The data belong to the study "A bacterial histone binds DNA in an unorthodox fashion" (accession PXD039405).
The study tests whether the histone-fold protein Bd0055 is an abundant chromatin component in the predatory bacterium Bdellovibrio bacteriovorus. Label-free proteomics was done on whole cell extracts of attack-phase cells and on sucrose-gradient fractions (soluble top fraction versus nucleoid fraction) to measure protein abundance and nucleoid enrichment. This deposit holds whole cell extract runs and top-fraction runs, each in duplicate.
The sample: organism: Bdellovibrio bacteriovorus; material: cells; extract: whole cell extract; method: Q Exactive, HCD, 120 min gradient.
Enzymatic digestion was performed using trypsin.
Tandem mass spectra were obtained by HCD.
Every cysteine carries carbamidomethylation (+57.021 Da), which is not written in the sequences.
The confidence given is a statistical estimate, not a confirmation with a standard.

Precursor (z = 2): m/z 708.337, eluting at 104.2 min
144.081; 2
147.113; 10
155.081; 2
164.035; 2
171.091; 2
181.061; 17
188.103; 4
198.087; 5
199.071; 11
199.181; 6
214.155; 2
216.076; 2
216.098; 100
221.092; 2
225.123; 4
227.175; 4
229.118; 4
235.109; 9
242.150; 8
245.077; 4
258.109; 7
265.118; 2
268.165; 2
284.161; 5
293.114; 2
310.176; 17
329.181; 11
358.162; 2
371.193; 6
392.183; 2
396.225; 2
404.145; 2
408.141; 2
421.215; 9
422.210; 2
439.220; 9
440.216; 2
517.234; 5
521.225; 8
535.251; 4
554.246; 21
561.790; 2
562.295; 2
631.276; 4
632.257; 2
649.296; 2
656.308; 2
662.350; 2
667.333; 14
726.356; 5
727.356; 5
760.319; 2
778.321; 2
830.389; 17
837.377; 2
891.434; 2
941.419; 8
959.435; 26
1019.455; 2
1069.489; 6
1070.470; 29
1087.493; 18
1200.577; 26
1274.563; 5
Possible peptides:
* SQIQEYLDEYK (99%)
Modifications: none; Molecular formula: C63H94N14O23; Calculated mass: 1414.6616 Da; Explained intensity: 77%; Cleavages seen: 9 of 10; Order taken from the database: S1-Q2
Peak assignments: 216.10 b2, 1070.47 y8-NH3, 1200.58 y9, 959.44 y7, 554.25 y4, 1087.49 y8, 830.39 y6, 310.18 y2, 667.33 y5, 329.18 b3, 199.07 b2-NH3, 147.11 y1, 439.22 y3, 521.23 int. EYLD, 941.42 y7-H2O, 242.15 int. QI, 258.11 int. QE, 371.19 int. IQE, 1069.49 y8-H2O, 198.09 b2-H2O, 188.10 a2, 229.12 int. LD, 245.08 int. DE, 535.25 y8-H2O++, 358.16 int. LDE, 265.12 int. EY-CO, 656.31 y10-NH3++, 293.11 int. EY, 392.18 int. YLD, 408.14 int. DEY, 440.22 b4-NH3, 214.16 int. QI-CO